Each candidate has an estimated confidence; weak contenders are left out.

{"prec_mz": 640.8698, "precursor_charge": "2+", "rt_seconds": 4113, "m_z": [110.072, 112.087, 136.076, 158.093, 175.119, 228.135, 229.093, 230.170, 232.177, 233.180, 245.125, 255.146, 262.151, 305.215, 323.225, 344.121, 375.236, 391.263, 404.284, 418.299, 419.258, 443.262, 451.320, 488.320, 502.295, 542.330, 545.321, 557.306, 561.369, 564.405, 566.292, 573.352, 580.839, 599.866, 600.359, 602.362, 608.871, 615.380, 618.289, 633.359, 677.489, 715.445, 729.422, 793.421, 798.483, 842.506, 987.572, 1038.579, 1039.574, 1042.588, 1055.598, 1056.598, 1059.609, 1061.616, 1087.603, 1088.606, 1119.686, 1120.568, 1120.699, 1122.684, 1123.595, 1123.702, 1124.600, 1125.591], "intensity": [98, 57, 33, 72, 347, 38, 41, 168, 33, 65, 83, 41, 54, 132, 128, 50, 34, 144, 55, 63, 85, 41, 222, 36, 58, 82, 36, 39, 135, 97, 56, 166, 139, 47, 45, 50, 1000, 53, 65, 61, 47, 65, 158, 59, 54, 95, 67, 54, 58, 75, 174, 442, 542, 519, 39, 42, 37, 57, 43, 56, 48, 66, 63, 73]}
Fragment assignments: [(112.09, "Imm-R-NH3"), (158.09, "y1-NH3"), (175.12, "y1"), (245.13, "y2-NH3"), (262.15, "y2"), (305.22, "cleaved tag"), (375.24, "y3"), (391.26, "a1"), (419.26, "b1"), (488.32, "y4"), (502.30, "b2-CH4SO"), (566.29, "b2"), (602.36, "y5"), (608.87, "precursor-CH4SO^2+"), (615.38, "b3-CH4SO"), (715.45, "y6"), (729.42, "b4-CH4SO"), (793.42, "b4"), (798.48, "y7-CH4SO"), (842.51, "b5-CH4SO"), (1088.61, "b7-H2O")]
Suggested sequence: [+304.2071]-NM[+15.9949]INIISR
Chance of being right: 0.99
Formula: C48[13C]7H98N14[15N]2O16S
Bonds covered: 7 of 7
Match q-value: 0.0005
Measured neutral mass: 1279.725 Da

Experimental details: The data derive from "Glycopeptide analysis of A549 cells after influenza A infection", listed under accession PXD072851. Digested with trypsin. Which fragmentation method? HCD.